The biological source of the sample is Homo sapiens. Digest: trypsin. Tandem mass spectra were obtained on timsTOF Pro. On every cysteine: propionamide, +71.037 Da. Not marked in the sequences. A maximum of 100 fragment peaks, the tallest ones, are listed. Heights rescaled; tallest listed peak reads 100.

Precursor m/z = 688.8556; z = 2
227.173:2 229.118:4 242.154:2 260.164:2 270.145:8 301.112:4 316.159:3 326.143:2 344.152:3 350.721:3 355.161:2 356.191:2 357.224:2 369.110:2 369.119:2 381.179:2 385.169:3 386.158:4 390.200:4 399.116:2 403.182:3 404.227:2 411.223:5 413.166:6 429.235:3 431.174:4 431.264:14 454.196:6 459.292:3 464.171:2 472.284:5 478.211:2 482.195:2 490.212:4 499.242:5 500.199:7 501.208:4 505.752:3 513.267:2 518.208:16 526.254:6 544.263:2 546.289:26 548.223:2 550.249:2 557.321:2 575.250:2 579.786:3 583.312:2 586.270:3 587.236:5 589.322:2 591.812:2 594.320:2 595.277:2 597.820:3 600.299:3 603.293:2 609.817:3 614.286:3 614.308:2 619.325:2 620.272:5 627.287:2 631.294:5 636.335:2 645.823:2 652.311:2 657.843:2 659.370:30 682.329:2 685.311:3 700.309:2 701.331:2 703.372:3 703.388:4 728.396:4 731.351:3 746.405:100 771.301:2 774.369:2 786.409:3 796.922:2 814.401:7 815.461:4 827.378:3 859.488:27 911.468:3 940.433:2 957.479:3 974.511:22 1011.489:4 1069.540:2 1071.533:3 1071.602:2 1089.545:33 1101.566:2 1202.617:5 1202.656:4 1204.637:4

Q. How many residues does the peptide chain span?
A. The peptide has 13 residues.

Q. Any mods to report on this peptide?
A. None to report.

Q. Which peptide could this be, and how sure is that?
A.
- SSLDDLSIDGQVK (confidence 0.99)

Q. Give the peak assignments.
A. 229.118 is internal LD, 260.164 is a3, 270.145 is b3-H2O, 301.112 is internal DGQ, 385.169 is b4-H2O, 403.182 is b4, 429.235 is internal DLSI, 431.174 is internal SLDD, 431.264 is y4, 490.212 is a5, 500.199 is b5-H2O, 518.208 is b5, 546.289 is y5, 631.294 is b6, 636.335 is y12-H2O(2+), 659.370 is y6, 700.309 is b7-H2O, 728.396 is y7-H2O, 746.405 is y7, 859.488 is y8, 957.479 is y9-NH3, 974.511 is y9, 1071.533 is y10-H2O, 1089.545 is y10, 1202.617 is y11

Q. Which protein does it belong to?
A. Monoacylglycerol lipase ABHD6 (ABHD6, Q9BV23), residues 114 to 126.

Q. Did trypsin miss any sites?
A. Count: 0.

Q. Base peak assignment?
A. The ion observed at m/z 746.405 is y7. It represents the last 7 residues (SIDGQVK), charge 1+.